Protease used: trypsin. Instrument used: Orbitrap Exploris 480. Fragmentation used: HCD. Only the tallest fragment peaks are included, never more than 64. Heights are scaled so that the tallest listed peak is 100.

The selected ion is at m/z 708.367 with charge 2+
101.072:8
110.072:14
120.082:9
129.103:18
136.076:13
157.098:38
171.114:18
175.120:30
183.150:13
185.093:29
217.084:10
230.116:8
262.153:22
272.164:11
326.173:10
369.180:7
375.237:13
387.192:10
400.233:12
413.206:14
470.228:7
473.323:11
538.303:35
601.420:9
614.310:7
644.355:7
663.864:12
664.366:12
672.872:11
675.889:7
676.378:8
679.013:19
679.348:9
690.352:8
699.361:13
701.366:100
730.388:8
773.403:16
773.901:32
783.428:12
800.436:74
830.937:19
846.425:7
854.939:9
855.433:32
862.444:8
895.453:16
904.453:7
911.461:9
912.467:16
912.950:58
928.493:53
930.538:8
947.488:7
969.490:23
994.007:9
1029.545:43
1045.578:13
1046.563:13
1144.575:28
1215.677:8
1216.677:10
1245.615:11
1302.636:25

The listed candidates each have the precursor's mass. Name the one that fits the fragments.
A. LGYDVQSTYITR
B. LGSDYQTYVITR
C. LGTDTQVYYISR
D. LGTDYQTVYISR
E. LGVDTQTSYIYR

The peptide is LGTDTQVYYISR (C).

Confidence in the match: 0.99
Labelled peaks:
m/z 175.120: y1+
m/z 262.153: y2+
m/z 375.237: y3+
m/z 538.303: y4+
m/z 701.366: y5+
m/z 800.436: y6+
m/z 928.493: y7+
m/z 1029.545: y8+
m/z 1144.575: y9+
m/z 1245.615: y10+
m/z 1302.636: y11+
m/z 171.114: b2+
m/z 272.164: b3+
m/z 387.192: b4+
m/z 911.461: y7-NH3+
m/z 614.310: y10-H2O++
m/z 369.180: b4-H2O+
m/z 470.228: b5-H2O+
m/z 699.361: prec-H2O++
m/z 217.084: internal TD
m/z 230.116: internal TQ
m/z 101.072: Q immonium
m/z 136.076: Y immonium
Probably mixed in: SPLDYSDQGLDEAEKGIKR [z=3] - b2+ 185.093, b4+ 413.206, y4+ 473.323, y5+ 601.420, y8+ 930.538, y11+ 1215.677